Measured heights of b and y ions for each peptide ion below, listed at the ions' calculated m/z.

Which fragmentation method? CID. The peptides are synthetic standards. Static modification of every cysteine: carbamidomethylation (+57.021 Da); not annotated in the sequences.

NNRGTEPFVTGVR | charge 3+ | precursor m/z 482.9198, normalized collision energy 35
175.119   4 y1+ / 216.632   4 y4++ / 266.166   6 y5++ / 272.135   2 b5++ / 274.187   2 y2+
331.209   27 y3+ / 336.657   17 b6++ / 339.700   2 y6++ / 385.194   11 b3+ / 388.227   100 y7++
432.257   57 y4+ / 442.216   1 b4+ / 452.748   6 y8++ / 458.717   51 b8++ / 508.251   90 b9++
531.325   39 y5+ / 531.783   10 y10++ / 543.263   5 b5+ / 558.775   27 b10++ / 587.286   2 b11++
609.833   63 y11++ / 636.820   5 b12++ / 666.855   3 y12++ / 672.306   57 b6+ / 678.393   7 y6+
775.446   15 y7+ / 916.427   5 b8+

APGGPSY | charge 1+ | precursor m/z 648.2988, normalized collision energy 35
226.119   2 b3+ / 269.113   10 y2+ / 283.140   8 b4+ / 366.166   100 y3+ / 380.193   10 b5+
423.187   23 y4+ / 467.225   39 b6+ / 480.209   14 y5+ / 577.262   98 y6+

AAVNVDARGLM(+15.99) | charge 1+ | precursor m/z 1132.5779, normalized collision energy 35
455.261   5 b5+ / 492.260   2 y4+ / 563.297   100 y5+ / 570.288   2 b6+ / 641.325   2 b7+
678.324   5 y6+ / 777.392   2 y7+ / 797.426   45 b8+ / 854.448   6 b9+ / 891.435   3 y8+
967.532   52 b10+ / 990.504   6 y9+

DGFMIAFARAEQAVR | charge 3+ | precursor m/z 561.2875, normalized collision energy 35
175.119   3 y1+ / 274.187   3 y2+ / 301.666   1 y5++ / 320.124   11 b3+ / 345.224   2 y3+
415.236   11 y7++ / 451.165   37 b4+ / 473.283   10 y4+ / 505.250   11 b9++ / 524.288   34 y9++
540.768   3 b10++ / 602.326   3 y5+ / 605.290   3 b11++ / 616.349   69 y11++ / 635.286   7 b6+
669.319   2 b12++ / 673.363   11 y6+ / 681.869   100 y12++ / 704.838   1 b13++ / 754.372   1 b14++
755.403   20 y13++ / 782.354   4 b7+ / 783.914   5 y14++ / 853.391   1 b8+

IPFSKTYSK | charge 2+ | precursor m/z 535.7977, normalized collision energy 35
211.144   2 b2+ / 358.213   1 b3+ / 397.208   1 y3+ / 430.729   10 y7++ / 479.256   100 y8++
498.256   3 y4+ / 573.340   1 b5+ / 626.351   2 y5+ / 713.383   8 y6+ / 860.451   14 y7+
924.483   3 b8+ / 957.504   6 y8+